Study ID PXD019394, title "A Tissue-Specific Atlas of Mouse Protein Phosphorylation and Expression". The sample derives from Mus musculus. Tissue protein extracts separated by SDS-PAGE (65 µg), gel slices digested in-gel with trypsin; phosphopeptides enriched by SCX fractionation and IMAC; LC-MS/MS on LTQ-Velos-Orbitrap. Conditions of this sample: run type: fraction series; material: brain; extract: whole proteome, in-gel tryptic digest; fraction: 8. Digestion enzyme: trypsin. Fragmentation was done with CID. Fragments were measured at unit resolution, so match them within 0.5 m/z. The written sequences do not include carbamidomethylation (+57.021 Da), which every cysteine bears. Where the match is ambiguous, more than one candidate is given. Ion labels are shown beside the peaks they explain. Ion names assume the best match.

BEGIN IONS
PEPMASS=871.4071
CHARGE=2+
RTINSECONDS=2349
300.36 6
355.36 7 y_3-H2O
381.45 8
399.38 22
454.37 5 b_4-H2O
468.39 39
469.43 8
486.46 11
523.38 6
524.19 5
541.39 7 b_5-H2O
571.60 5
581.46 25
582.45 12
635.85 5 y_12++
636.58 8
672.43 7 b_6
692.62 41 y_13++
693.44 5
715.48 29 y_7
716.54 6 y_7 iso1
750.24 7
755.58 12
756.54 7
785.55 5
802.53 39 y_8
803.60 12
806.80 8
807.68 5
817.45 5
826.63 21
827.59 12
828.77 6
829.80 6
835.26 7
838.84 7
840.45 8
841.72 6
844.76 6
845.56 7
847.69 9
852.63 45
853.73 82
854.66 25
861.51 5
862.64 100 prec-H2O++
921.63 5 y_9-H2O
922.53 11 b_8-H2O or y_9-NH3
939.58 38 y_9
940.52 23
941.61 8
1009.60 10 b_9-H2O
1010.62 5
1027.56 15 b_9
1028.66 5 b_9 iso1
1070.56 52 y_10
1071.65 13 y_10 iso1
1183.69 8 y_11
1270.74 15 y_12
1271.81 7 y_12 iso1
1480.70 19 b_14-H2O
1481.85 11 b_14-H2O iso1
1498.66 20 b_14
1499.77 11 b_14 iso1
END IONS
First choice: ENDLSIMHSPSASEPK - very strong
Modifications: none | Theoretical neutral mass: 1740.7989 Da | Mass error: +0.4 ppm | Explained intensity: 49% | Protein: Astrotactin-1 (Astn1, Q61137) | Order taken from the database: E1-D3, P10-E14, P15-K16